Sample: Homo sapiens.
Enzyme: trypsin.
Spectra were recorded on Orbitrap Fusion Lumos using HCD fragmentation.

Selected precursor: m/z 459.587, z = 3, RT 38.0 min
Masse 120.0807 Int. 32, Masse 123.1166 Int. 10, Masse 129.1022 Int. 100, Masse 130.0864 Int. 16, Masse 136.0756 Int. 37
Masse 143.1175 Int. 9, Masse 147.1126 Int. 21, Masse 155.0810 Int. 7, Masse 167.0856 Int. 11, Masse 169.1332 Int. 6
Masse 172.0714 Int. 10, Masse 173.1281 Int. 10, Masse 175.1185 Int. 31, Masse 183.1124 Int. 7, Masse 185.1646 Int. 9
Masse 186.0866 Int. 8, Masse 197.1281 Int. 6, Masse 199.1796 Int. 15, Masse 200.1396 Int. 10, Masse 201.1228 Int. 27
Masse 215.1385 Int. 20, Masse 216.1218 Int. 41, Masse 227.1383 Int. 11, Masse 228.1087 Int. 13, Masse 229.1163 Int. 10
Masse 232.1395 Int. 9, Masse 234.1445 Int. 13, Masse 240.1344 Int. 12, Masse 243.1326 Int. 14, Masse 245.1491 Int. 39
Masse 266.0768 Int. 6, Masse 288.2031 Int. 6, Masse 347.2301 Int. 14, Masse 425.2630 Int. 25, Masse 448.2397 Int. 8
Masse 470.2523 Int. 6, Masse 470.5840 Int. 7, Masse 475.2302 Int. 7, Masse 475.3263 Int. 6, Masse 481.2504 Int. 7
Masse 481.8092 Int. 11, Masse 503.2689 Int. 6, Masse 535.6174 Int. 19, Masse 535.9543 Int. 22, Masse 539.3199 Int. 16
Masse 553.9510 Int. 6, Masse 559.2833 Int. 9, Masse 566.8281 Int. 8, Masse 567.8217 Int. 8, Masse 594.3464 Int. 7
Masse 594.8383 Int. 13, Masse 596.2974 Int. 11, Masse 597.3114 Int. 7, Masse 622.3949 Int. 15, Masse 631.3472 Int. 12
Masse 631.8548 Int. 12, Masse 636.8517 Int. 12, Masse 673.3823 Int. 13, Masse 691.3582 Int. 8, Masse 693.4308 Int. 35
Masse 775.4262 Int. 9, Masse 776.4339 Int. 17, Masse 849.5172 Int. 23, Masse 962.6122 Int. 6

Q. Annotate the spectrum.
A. y1 at 147.1126, y2 at 234.1445, y3 at 347.2301, y4 at 475.3263, y5 at 622.3949, y6 at 693.4308, y8 at 849.5172, y8^2 at 425.2630, y9 at 962.6122, y9^2 at 481.8092, y10^2 at 539.3199, y12^2 at 631.8548, b2 at 172.0714, y1-H2O at 129.1022, y1-NH3 at 130.0864, y11-H2O^2 at 594.3464, y11-NH3^2 at 594.8383, imm(F) at 120.0807

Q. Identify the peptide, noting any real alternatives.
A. NGQDLGVAFKISK
How sure: firm
Close rivals: none